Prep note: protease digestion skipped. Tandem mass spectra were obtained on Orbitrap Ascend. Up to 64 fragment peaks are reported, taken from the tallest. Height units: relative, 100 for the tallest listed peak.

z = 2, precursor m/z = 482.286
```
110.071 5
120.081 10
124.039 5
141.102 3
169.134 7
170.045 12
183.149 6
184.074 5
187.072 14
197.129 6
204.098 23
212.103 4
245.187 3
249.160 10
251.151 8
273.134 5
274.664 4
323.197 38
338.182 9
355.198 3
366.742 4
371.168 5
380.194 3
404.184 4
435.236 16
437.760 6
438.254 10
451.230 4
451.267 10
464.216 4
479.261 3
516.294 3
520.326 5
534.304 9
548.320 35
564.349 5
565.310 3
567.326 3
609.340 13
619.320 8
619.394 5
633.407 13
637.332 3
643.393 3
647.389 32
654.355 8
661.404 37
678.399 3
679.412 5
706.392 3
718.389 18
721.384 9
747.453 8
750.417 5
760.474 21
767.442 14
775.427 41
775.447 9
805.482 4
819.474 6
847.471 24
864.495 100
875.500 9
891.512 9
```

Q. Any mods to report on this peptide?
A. None to report.

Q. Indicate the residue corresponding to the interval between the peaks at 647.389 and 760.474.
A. The observed gap, 113.085, agrees with the residue mass of leucine or isoleucine (L/I), 113.084.

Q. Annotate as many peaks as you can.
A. imm(H) 110.071 | a2 169.134 | y2-NH3 187.072 | b2 197.129 | y2 204.098 | int. LSH 338.182 | int. PLSH 435.236 | b8(2+) 437.760 | int. LSHL 451.267 | b5-H2O 516.294 | b5 534.304 | int. PLSHL 548.320 | y5 567.326 | a6 619.394 | y6-NH3 637.332 | b6 647.389 | y6 654.355 | int. PLSHLI 661.404 | y7-NH3 750.417 | b7 760.474 | y7 767.442 | y8-NH3 847.471 | y8 864.495

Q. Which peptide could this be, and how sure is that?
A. {"VPLSHLINA": 0.99}

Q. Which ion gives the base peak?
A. m/z 864.495 is y8: the last 8 residues (PLSHLINA), charge 1+.

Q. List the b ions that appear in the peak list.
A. b2, b5, b6, b7 and b8.

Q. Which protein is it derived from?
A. ATP-dependent zinc metalloprotease YME1L1 (YME1L1, Q96TA2), residues 14 to 22.

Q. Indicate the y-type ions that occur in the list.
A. y2, y5, y6, y7 and y8.